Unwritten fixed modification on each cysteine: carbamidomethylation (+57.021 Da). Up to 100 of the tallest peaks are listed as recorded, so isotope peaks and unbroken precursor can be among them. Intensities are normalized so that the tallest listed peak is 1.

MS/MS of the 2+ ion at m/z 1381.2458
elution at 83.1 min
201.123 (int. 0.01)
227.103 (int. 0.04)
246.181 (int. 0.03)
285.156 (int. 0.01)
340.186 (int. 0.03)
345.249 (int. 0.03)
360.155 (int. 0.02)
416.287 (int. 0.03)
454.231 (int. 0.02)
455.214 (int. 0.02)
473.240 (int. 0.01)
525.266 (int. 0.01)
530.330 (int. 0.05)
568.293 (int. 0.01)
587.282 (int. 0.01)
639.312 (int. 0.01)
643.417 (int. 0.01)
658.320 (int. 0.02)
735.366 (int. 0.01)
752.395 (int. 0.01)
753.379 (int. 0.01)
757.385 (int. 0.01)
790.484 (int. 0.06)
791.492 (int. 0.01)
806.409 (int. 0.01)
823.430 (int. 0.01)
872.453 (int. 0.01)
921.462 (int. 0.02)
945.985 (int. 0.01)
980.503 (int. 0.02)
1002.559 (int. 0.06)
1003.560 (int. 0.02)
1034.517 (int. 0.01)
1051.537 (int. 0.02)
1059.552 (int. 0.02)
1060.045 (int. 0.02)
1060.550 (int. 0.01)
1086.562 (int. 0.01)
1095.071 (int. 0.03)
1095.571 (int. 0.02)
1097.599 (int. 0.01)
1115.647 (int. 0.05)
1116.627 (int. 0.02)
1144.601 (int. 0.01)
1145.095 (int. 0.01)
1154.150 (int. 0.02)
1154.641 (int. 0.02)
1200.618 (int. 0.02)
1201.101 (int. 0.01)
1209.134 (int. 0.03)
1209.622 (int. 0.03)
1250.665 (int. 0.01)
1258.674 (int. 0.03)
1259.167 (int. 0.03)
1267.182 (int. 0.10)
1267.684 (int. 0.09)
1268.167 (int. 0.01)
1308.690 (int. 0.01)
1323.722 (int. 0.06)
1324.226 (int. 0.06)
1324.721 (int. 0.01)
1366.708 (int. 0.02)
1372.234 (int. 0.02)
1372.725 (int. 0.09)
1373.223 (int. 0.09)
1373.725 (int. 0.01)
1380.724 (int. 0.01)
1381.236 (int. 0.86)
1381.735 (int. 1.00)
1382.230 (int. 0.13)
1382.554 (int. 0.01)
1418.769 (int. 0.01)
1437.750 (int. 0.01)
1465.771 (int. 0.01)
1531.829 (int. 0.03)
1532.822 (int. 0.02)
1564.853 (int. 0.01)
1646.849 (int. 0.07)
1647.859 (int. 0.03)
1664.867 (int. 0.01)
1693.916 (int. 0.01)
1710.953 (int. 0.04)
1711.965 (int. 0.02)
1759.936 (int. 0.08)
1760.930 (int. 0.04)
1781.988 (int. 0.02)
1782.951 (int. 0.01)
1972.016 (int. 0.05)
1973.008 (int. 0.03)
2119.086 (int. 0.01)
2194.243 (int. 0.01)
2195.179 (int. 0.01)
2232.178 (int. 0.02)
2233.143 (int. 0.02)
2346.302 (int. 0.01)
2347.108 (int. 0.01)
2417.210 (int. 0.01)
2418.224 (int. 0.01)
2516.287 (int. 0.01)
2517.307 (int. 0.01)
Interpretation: DIPEINANLAPIRNDLPDFINAVVK
Chance of being right: 99%
Elemental formula: C124H201N33O38 | Mass error: -1.4 ppm | Intensity explained: 42% | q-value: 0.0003 | Source protein: Uncharacterized protein (PSYICH_LOCUS3231, A0A9P0CLP0) | Residues: 192-216 | Species: Psylliodes chrysocephalus | Measured neutral mass: 2760.477 Da | Residues the ladder does not order: P3-E4, N6-A7, N8-L9, P11-N14, P17-D18, V24-K25
Interpreted peaks: 1267.182 y(23)(2+); 1373.223 p-NH3(2+) isotope; 1372.725 p-NH3(2+); 1267.684 y(23)(2+) isotope; 1759.936 b(16); 1646.849 b(15); 1324.226 y(24)(2+) isotope; 1323.722 y(24)(2+); 790.484 y(7); 1002.559 y(9); 530.330 y(5); 1115.647 y(10); 1972.016 b(18); 1760.930 b(16) isotope; 227.103 internal PE; 1710.953 y(15); 1973.008 b(18) isotope; 1647.859 b(15) isotope; 246.181 y(2); 345.249 y(3); 1209.134 b(22)(2+); 416.287 y(4); 1259.167 b(23)(2+) isotope; 340.186 internal IPE; 1258.674 b(23)(2+); 1531.829 b(14); 1051.537 b(10); 2232.178 b(20); 1711.965 y(15) isotope; 980.503 b(9); 1154.150 y(21)(2+); 1781.988 y(16); 454.231 internal PEIN; 658.320 internal PDFINA; 455.214 b(4); 1003.560 y(9) isotope; 1200.618 b(22)-NH3(2+); 1372.234 p-H2O(2+); 360.155 internal PDF; 1532.822 b(14) isotope; 525.266 internal PEINA; 643.417 y(6); 791.492 y(7) isotope; 2119.086 b(19); 285.156 internal NAV; 1373.725 p-NH3(2+) 2nd isotope; 753.379 b(7); 1034.517 b(10)-NH3; 568.293 b(5); 1324.721 y(24)(2+) 2nd isotope; 1097.599 y(20)(2+); 2516.287 b(23); 1693.916 y(15)-NH3; 473.240 internal LPDF; 2517.307 b(23) isotope; 2417.210 b(22); 639.312 internal PEINAN; 201.123 a(2); 735.366 b(7)-H2O; 587.282 internal PDFIN; 2418.224 b(22) isotope

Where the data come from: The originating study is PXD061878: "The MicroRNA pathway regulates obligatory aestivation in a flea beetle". The specimen is from Psylliodes chrysocephalus. Sample details: material: whole body, adult females (pool of 4). The proteins had been digested by trypsin. MS instrument: Q Exactive | fragmentation: HCD.